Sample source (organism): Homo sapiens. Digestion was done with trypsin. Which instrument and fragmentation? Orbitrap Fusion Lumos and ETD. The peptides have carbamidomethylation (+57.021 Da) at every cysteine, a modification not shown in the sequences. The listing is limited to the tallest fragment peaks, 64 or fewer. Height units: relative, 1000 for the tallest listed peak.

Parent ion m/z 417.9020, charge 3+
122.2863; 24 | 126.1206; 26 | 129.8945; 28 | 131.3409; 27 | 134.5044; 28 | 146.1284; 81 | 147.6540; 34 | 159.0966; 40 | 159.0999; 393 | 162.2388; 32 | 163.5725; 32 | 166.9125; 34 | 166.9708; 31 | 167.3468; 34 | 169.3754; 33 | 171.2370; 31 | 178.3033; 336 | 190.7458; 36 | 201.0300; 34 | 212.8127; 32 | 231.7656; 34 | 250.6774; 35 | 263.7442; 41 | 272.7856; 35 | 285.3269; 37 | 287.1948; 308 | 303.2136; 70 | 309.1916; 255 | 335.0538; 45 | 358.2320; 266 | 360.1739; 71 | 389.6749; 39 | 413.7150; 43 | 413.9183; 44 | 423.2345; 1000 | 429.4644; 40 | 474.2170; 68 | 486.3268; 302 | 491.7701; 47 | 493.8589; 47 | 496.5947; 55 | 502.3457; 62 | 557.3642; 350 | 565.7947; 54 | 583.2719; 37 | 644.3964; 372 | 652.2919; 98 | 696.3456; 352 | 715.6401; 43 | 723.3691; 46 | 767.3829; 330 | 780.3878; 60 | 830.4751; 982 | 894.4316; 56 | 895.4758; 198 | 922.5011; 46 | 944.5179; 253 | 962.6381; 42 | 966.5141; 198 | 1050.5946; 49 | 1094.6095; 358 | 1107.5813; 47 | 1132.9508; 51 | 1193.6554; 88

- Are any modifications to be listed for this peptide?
  No, none to report.

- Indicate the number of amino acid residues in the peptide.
  Number of residues: 10.

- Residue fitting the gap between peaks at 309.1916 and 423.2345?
  The gap is 114.0429, which matches asparagine (N), residue mass 114.0429.

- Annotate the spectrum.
  * 303.2136 = y2
* 502.3457 = y4
* 159.0999 = z1
* 287.1948 = z2
* 358.2320 = z3
* 486.3268 = z4
* 557.3642 = z5
* 644.3964 = z6
* 830.4751 = z7
* 944.5179 = z8
* 1107.5813 = z9
* 146.1284 = c1
* 309.1916 = c2
* 423.2345 = c3
* 696.3456 = c5
* 767.3829 = c6
* 895.4758 = c7
* 966.5141 = c8
* 1094.6095 = c9

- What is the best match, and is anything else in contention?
  KYNWSAKAKR - 99%